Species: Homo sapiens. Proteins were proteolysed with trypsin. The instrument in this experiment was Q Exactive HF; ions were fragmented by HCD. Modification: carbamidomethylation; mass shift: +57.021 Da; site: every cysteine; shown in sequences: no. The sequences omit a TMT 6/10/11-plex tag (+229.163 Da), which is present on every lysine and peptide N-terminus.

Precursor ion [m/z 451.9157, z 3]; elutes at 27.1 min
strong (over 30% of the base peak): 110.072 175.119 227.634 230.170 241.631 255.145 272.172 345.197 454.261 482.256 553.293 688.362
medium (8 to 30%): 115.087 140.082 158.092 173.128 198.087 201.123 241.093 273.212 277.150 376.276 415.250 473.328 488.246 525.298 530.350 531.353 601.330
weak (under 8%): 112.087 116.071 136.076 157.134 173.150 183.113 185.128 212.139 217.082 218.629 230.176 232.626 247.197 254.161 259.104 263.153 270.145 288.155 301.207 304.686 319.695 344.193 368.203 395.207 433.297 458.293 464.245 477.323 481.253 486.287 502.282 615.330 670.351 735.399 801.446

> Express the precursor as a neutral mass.
From (m/z − 1.00728) × 3 we get 1352.725 Da.

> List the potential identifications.
DHAISLSEPR
Estimated confidence: 99%
Next best: none close

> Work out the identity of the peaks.
175.119 = y1; 272.172 = y2; 488.246 = y4; 601.330 = y5; 688.362 = y6; 801.446 = y7; 345.197 = b1; 482.256 = b2; 241.631 = b2++; 553.293 = b3; 277.150 = b3++; 158.092 = y1-NH3; 254.161 = y2-H2O; 255.145 = y2-NH3; 670.351 = y6-H2O; 464.245 = b2-H2O; 232.626 = b2-H2O++; 735.399 = b5-H2O; 368.203 = b5-H2O++; 454.261 = a2; 525.298 = a3; 157.134 = int AI-CO; 173.128 = int IS-CO; 183.113 = int IS-H2O; 185.128 = int AI; 201.123 = int IS; 217.082 = int SE; 270.145 = int SLS-H2O; 288.155 = int SLS; 110.072 = imm. H; 112.087 = imm. R-NH3; 230.170 = tag ion

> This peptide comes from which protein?
Protein PRRC2C (PRRC2C, Q9Y520), residues 795 to 804.